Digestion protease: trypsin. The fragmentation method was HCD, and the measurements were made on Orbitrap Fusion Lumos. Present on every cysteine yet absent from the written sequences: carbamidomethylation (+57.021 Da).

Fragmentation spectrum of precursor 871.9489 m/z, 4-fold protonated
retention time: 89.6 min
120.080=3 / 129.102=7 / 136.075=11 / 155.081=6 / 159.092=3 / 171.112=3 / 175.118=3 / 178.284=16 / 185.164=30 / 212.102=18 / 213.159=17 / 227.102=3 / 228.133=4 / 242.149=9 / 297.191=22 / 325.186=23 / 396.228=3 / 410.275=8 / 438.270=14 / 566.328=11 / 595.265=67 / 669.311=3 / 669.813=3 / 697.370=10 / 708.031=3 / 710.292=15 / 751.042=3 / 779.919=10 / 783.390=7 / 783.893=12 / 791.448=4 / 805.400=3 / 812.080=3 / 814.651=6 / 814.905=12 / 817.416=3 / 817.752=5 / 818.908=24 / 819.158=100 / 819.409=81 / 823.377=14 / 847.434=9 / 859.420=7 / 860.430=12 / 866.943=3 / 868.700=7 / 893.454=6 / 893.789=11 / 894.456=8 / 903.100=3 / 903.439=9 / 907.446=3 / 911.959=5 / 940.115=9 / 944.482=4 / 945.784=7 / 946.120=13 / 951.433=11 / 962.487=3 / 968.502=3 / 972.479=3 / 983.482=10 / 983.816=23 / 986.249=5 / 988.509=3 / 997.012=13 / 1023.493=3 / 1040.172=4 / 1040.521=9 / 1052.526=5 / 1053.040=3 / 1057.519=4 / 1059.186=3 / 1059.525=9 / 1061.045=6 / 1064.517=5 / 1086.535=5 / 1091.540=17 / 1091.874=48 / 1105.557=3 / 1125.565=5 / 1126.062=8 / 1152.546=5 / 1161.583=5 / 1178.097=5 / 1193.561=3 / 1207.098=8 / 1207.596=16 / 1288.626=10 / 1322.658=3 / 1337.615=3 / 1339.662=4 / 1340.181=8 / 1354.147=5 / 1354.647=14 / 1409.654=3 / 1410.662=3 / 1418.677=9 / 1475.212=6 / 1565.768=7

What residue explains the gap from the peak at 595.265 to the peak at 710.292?
The spacing comes out at 115.027. That corresponds to aspartate (D), residue mass 115.027.

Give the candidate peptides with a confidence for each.
VLPGGILQMYYEQGLEKPFKEIQLDPYCR
Confidence in the match: high

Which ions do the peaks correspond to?
imm F 120.080
imm Y 136.075
y1 175.118
a2 185.164
int(PGG) 212.102
b2 213.159
int(GGI) 228.133
int(LPGG) 325.186
int(PGGIL) 438.270
int(PGGILQ) 566.328
y4 595.265
y5 710.292
y12^2 783.390
y12^2 13C 783.893
y27^4 818.908
y6 823.377
y13^2 847.434
y20^3 859.420
y21^3 903.100
y14-NH3^2 903.439
y14^2 911.959
y22^3 945.784
y22^3 13C 946.120
y7 951.433
y15^2 968.502
y23^3 983.482
y23^3 13C 983.816
y16^2 997.012
y17-NH3^2 1052.526
y26^3 1059.186
y26^3 13C 1059.525
y17^2 1061.045
y8 1064.517
y27^3 1091.540
y27^3 13C 1091.874
y18^2 1125.565
y18^2 13C 1126.062
y9 1193.561
y19^2 1207.098
y19^2 13C 1207.596
y20^2 1288.626
y21^2 1354.147
y21^2 13C 1354.647
y22-NH3^2 1409.654
y12 1565.768